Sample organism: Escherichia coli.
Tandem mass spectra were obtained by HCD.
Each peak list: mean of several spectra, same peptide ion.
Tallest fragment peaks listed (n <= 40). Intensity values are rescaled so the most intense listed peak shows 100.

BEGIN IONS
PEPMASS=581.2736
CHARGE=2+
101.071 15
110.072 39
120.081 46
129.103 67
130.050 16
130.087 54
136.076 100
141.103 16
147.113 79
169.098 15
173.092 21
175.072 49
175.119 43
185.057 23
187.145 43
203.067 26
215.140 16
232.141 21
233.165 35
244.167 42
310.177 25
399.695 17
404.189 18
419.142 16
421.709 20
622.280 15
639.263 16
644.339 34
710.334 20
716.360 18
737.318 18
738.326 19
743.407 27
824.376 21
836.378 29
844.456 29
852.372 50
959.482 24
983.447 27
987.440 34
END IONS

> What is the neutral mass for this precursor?
1160.533 Da, i.e. (m/z − 1.00728) × 2.

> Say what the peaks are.
immonium Y (136.08), y1 (169.10), a2 (175.07), b2-H2O (185.06), b2 (203.07), b4 (419.14), y5 (644.34), y6 (743.41), y7 (844.46), y8 (959.48)

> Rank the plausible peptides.
DSDTVVVNYK with a sodium ion in place of a proton (+21.982 Da) (unlocalised)
Confidence: near certain